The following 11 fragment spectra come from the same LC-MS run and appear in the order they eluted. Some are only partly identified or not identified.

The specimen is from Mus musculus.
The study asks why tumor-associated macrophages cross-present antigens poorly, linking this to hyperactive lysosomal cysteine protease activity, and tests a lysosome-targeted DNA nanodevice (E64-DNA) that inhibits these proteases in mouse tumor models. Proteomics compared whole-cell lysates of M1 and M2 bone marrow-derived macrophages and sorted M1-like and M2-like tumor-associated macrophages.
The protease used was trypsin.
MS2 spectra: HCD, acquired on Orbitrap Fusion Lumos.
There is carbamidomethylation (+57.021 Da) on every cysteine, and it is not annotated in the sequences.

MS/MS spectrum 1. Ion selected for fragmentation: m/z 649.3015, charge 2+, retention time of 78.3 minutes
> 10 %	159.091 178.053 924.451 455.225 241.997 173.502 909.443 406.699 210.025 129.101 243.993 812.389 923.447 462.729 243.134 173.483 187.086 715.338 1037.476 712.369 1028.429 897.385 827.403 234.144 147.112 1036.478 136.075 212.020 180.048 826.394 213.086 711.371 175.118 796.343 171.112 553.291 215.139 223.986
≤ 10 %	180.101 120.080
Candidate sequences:
* VAVMTTLCDCK (prob. 0.85)
Modifications: only the fixed ones
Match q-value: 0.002
Peak labels:
y1 147.112
y6 796.343
y7 897.385
y8 1028.429
b2 171.112
y1-H2O 129.101

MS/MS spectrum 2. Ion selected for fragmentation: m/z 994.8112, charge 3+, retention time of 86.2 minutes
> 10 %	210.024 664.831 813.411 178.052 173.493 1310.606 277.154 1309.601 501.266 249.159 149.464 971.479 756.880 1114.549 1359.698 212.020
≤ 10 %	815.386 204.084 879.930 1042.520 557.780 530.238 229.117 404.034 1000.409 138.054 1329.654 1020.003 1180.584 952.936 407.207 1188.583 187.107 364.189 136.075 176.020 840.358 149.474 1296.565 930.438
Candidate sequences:
* IYISNTFSPSKADGDNAGTAGTPGGTPAADK with an M+1 precursor (prob. 0.60)
Peak labels:
y5 501.266
y9 813.411
y9^2 407.207
y11 971.479
y12 1042.520
b2 277.154
a2 249.159
internal YIS 364.189
immonium Y 136.075

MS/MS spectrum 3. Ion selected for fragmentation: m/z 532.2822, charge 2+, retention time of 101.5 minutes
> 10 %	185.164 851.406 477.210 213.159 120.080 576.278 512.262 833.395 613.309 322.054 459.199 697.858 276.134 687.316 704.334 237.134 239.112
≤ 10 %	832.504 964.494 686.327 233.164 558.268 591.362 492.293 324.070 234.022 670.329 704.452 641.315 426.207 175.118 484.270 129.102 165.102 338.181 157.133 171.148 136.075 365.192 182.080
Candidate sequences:
* VLFQVHTGY (prob. 0.99)
Modifications: none
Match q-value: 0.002
Peak labels:
y1 182.080
y4 477.210
y4^2 239.112
y5 576.278
y6 704.334
y7 851.406
y7^2 426.207
y8 964.494
b2 213.159
y4-H2O 459.199
y5-H2O 558.268
y6-H2O 686.327
y6-NH3 687.316
y7-H2O 833.395
a2 185.164
internal VH 237.134
internal FQ 276.134
internal VHT 338.181
internal QVH 365.192
internal FQVH 512.262
immonium F 120.080
immonium Y 136.075

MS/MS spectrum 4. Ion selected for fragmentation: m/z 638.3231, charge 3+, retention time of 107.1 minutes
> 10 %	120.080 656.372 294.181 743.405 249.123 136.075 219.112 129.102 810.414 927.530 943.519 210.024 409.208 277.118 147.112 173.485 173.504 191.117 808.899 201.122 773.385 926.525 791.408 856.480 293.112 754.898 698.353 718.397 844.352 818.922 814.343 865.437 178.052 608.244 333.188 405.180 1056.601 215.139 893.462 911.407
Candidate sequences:
* FEQLSESAKEELIN[Deamidated]FK (prob. 0.90)
Modifications: deamidation on N14
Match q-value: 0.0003
Peak labels:
y1 147.112
y2 294.181
y3 409.208
y7 893.462
y12^2 698.353
y13^2 754.898
y14^2 818.922
b2 277.118
b3 405.180
y1-H2O 129.102
y14-NH3^2 810.414
a2 249.123
immonium F 120.080

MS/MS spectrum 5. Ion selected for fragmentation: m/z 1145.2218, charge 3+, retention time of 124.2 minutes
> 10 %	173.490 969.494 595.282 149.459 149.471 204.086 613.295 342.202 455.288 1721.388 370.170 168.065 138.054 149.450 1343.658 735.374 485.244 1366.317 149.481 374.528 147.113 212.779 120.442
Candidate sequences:
* QPSGGSVPVSPGPPSGLEPTSSSPYNPPDLEEAAK with an M+1 precursor (prob. 0.60)
Peak labels:
y1 147.113
y9 969.494
y9^2 485.244
y12 1343.658
b4 370.170
b7 613.295
b7-H2O 595.282

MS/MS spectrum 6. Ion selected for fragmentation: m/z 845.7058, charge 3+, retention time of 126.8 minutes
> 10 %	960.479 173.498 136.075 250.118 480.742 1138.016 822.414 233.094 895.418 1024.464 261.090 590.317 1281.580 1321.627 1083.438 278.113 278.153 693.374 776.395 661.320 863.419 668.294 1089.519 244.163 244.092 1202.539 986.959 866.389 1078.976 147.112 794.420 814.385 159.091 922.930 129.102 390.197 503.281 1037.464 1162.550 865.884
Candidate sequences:
* MEGGSTEIGAQMPSLEGGLSTSDMK + a sodium ion in place of a proton (+21.982 Da) (site open) (prob. 0.40)
Peak labels:
y1 147.112
y2 278.153
y6 668.294
y9 895.418
y10 1024.464
y13 1321.627
y13^2 661.320
y19^2 986.959
y20^2 1037.464
y23^2 1138.016
y24^2 1202.539
b2 261.090
b11 1083.438
y1-H2O 129.102
a2 233.094
internal EGG 244.092

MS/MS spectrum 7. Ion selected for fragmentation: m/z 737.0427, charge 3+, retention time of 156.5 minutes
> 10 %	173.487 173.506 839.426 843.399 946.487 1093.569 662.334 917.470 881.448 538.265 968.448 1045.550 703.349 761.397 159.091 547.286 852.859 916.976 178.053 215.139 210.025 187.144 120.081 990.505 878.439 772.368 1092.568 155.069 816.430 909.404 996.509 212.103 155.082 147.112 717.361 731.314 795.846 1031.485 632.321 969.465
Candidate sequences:
* ASAFALQEQPVVNAVIDDATK, carrying a sodium ion in place of a proton (+21.982 Da) at an undetermined site (prob. 0.40)
Peak labels:
y1 147.112
y6 662.334
y7 761.397
y9 946.487
y10 1045.550
y16^2 881.448
y17^2 916.976
y18^2 990.505
b9 968.448
b3-H2O 212.103
immonium F 120.081
y17^2 M+1 917.470

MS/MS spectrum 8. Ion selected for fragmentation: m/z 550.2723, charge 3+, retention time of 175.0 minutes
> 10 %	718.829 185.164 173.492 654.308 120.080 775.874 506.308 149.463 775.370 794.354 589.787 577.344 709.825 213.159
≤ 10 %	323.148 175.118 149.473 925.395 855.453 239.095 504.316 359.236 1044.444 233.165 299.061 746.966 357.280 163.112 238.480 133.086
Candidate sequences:
* VIEEVSDMFAFIAR with a sodium ion in place of a proton (+21.982 Da) (unlocalised) (prob. 0.90)
Peak labels:
y1 175.118
y3 359.236
y4 506.308
y5 577.344
y7 855.453
y10^2 589.787
y11^2 654.308
y12^2 718.829
y13^2 775.370
b2 213.159
b7 794.354
b8 925.395
y12-H2O^2 709.825
a2 185.164
immonium F 120.080
y13^2 M+1 775.874

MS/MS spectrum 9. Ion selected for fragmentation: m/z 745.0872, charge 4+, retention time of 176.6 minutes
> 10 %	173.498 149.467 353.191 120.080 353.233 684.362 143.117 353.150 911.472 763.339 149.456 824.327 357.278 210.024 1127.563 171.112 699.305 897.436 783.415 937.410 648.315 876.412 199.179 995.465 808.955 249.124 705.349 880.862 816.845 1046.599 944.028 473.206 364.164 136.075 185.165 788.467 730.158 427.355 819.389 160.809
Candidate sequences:
* VADSSPFASELLIPDDCFVLDNGLCGK with a calcium ion in place of two protons (+37.947 Da); the site is not settled (prob. 0.40)
Peak labels:
y3 364.164
y6 648.315
y7 763.339
y8 876.412
y12^2 699.305
y14^2 824.327
y15^2 880.862
y16^2 937.410
b2 171.112
a2 143.117
immonium F 120.080

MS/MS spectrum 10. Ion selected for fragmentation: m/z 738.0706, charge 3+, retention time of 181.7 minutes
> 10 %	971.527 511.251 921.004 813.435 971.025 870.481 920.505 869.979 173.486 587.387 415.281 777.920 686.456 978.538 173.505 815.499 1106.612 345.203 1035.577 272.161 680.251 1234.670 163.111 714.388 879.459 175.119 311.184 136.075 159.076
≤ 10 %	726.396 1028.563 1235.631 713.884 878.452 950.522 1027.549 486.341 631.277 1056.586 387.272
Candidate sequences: not identified

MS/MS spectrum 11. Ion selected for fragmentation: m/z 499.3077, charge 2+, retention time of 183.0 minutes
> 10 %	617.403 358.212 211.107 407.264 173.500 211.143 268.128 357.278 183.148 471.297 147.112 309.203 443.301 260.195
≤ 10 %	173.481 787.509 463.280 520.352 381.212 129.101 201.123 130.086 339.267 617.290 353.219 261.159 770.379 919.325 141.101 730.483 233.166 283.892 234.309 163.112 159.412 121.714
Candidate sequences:
* IN[Ammonia-loss]GLPIFLK (prob. 0.75)
Peak labels:
y1 147.112
y2 260.195
y3 407.264
y4 520.352
y5 617.403
y5^2 309.203
y6 730.483
y7 787.509
b2 211.107
b3 268.128
b4 381.212
y1-H2O 129.101
y1-NH3 130.086
a4 353.219
internal LP-CO 183.148
internal LP 211.143
internal IF-CO 233.166
internal IF 261.159
internal PIF 358.212
internal LPIF 471.297